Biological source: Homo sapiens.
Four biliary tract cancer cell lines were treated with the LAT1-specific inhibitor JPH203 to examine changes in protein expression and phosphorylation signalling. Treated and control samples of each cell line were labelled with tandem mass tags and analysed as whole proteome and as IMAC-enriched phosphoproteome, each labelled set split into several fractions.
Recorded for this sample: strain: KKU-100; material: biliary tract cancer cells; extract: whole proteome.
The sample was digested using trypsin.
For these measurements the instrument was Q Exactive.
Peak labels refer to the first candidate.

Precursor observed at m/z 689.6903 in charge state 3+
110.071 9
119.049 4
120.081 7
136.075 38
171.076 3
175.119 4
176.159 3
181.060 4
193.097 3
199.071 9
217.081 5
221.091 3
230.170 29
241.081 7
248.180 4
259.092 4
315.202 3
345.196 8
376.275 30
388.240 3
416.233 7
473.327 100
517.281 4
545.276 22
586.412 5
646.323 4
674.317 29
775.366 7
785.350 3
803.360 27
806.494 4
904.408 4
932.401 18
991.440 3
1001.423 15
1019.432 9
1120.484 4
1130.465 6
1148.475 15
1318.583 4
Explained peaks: 136.075 is imm Y; 193.097 is internal GY-CO; 199.071 is internal ES-H2O; 217.081 is internal ES; 221.091 is internal GY; 230.170 is cleaved tag; 241.081 is internal EE-H2O; 259.092 is internal EE; 345.196 is b1; 376.275 is y1; 388.240 is a2; 416.233 is b2; 473.327 is y2; 517.281 is a3; 545.276 is b3; 586.412 is y3; 646.323 is a4; 674.317 is b4; 775.366 is a5; 785.350 is b5-H2O; 803.360 is b5; 806.494 is y5; 904.408 is a6; 932.401 is b6; 991.440 is a7; 1001.423 is b7-H2O; 1019.432 is b7; 1120.484 is a8; 1130.465 is b8-H2O; 1148.475 is b8; 1318.583 is b10
Candidates, best first: {"[+229.1629]-DAEEEESELGYIPK[+229.1629]": 0.99}
Modified residues: a TMT 6/10/11-plex tag on the N-terminus and a TMT 6/10/11-plex tag on K14
Calculated monoisotopic mass: 2066.0461 Da
Matched intensity: 91%
Bond coverage: 13 of 13
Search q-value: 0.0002
Protein: YLP motif-containing protein 1 (YLPM1, P49750)
Protein positions: 2029-2042
Organism: Homo sapiens
Observed mass: 2066.049 Da